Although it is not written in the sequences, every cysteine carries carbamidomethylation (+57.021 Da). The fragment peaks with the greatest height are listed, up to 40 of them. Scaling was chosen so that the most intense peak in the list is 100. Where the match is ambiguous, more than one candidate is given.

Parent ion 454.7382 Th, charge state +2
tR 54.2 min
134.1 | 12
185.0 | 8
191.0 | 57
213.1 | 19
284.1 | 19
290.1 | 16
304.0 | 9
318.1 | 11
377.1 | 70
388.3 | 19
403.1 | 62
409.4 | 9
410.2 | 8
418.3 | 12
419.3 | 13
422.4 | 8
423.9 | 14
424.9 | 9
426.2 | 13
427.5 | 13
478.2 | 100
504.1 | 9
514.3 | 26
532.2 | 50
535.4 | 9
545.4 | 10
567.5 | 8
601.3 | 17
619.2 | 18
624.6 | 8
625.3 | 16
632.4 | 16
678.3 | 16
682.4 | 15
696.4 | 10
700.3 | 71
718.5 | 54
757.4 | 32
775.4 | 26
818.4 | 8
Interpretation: VLAFTSVGD
ID confidence: 99%
Mods: none | Monoisotopic mass: 907.4651 Da | Matched intensity: 67% | Backbone bonds with an ion: 7 of 8 | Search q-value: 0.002 | Specificity: one end was not made by the enzyme | Stretches of unproven order: V1-L2
Annotation: y1 (134.1), y2 (191.0), y3 (290.1), y4 (377.1), y5 (478.2), y6 (625.3), y7 (696.4), b2 (213.1), b3 (284.1), b5 (532.2), b7 (718.5), b8 (775.4), y7-H2O (678.3), b5-H2O (514.3), b6-H2O (601.3), b7-H2O (700.3), b8-H2O (757.4), a2 (185.0)

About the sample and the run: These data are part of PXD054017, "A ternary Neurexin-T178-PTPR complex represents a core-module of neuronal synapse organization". The study's record names Mus musculus and Rattus norvegicus. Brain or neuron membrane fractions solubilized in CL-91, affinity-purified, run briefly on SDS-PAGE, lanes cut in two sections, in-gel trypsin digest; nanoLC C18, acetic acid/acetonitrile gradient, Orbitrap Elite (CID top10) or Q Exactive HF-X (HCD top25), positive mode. Sample conditions: material: brain membrane fraction; treatment: affinity purification with anti-PTPRS; method: Orbitrap Elite, CID top10. The proteins had been digested by trypsin. Note that fragmentation was by CID. Fragment tolerance: 0.5 m/z.